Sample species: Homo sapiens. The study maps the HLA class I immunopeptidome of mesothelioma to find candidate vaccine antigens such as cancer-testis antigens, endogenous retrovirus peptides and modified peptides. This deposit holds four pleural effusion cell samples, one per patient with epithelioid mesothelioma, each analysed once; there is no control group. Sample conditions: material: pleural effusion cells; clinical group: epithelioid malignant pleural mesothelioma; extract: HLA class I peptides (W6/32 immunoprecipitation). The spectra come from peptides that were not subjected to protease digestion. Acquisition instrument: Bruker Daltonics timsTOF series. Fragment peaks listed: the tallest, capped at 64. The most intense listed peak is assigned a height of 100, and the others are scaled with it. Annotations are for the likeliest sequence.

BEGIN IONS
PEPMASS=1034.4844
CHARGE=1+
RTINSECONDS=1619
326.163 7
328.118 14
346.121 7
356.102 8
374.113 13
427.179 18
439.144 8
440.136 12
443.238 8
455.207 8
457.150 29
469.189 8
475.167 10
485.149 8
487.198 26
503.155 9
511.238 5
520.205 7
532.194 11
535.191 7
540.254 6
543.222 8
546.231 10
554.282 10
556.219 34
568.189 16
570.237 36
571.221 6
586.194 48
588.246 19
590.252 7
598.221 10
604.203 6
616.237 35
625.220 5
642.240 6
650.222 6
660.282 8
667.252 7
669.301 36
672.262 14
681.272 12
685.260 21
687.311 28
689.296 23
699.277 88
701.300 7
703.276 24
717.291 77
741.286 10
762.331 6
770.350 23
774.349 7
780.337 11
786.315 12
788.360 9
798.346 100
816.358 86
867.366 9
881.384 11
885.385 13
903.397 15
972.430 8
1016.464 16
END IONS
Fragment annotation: b4 487.198 | b5 +E 616.237 | b6 +T 717.291 | b7 +V 816.358 | b8 +S 903.397 | y7-H2O 774.349 | b4-H2O 469.189 | b5-H2O 598.221 | b6-H2O 699.277 | b7-H2O 798.346 | b8-H2O 885.385 | a5 588.246 | a6 689.296 | a7 788.360 | precursor-H2O 1016.464 | internal DET-H2O 328.118 | internal DET 346.121 | internal EED-H2O 356.102 | internal EED 374.113 | internal EDET 475.167 | internal EEDE 503.155
Possible sequences:
- LEEDETVSL 99%
Chemical formula: C43H71N9O20 | Calculated mass: 1033.4815 Da | Precursor error: -4.3 ppm | Explained intensity: 51% | Bonds covered: 5 of 8 | Protein: Isoleucine--tRNA ligase, cytoplasmic (IARS1, P41252) | Position in protein: 212-220 | Protein's organism: Homo sapiens | Neutral mass: 1033.477 Da